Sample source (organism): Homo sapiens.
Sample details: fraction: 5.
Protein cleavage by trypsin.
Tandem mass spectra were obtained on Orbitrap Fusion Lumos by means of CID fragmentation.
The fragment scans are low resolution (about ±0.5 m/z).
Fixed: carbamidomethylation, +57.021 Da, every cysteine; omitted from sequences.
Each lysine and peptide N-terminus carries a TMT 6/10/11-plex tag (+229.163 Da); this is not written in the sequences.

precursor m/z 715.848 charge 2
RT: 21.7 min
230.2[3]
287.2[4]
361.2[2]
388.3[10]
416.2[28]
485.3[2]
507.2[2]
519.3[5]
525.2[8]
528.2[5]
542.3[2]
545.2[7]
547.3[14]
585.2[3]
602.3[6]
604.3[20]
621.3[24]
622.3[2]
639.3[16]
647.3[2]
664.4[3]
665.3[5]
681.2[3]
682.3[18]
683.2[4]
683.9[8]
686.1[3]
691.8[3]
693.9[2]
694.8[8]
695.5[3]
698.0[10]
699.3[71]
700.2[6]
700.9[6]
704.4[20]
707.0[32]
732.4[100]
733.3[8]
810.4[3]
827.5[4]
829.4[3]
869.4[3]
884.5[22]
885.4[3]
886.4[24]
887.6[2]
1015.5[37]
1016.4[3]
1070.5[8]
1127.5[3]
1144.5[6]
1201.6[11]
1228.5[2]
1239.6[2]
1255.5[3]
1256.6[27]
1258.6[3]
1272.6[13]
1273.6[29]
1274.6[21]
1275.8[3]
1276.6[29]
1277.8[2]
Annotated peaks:
| m/z | ion |
|---|---|
| 287.2 | b1 |
| 361.2 | y3 |
| 388.3 | a2 |
| 416.2 | b2 |
| 519.3 | a3 |
| 528.2 | y5-17 |
| 545.2 | y5 |
| 547.3 | b3 |
| 585.2 | y6-17 |
| 602.3 | y6 |
| 604.3 | b4 |
| 681.2 | y7-18 |
| 682.3 | y7-17 |
| 683.2 | y7-17 iso1 |
| 699.3 | y7 |
| 700.2 | y7 iso1 |
| 704.4 | a5 |
| 707.0 | precursor-18(2+) |
| 732.4 | b5 |
| 733.3 | b5 iso1 |
| 810.4 | y8-17 |
| 827.5 | y8 |
| 829.4 | b6 |
| 869.4 | b7-17 |
| 884.5 | y9 |
| 885.4 | y9 iso1 |
| 886.4 | b7 |
| 887.6 | b7 iso1 |
| 1015.5 | y10 |
| 1016.4 | y10 iso1 |
| 1070.5 | b9 |
| 1144.5 | y11 |
| 1239.6 | b11-17 |
| 1256.6 | b11 |
Proposed sequence: GEMGQPGPSGER, 99%
Mods: only the fixed ones
Explained intensity: 69%
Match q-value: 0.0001
Protein match: Collagen alpha-1(VII) chain (COL7A1, Q02388)
Location: 2413-2424
Organism: Homo sapiens